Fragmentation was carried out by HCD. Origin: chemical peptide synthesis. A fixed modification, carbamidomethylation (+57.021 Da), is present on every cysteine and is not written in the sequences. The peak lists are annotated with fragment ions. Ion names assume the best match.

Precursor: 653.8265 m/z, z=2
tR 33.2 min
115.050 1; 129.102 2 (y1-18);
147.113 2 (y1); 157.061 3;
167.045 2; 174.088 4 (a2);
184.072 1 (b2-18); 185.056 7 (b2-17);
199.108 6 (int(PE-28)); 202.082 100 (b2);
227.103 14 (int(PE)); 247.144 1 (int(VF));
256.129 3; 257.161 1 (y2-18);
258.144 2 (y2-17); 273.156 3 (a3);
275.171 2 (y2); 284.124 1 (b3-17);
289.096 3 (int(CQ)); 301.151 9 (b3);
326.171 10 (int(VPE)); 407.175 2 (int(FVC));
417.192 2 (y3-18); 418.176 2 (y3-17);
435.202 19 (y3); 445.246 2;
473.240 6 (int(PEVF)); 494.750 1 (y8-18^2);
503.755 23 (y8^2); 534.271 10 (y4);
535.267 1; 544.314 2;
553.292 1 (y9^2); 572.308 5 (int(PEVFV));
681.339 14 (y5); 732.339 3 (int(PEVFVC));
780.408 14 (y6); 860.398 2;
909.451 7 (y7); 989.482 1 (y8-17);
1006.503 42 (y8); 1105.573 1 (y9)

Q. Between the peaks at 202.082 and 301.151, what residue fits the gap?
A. Gap 99.069: valine (V), residue mass 99.068.

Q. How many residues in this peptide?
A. It contains 11 residues.

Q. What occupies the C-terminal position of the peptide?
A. K (lysine).

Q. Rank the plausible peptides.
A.
- SNVPEVFVCQK | almost certain

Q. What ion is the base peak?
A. m/z 202.082 is assigned as b2, that is, the first 2 residues (SN), charge 1+.

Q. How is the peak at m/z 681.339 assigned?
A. m/z 681.339 is identified as y5, representing the last 5 residues (FVCQK), charge 1+.

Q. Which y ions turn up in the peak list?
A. y1, y2, y3, y4, y5, y6, y7, y8 and y9.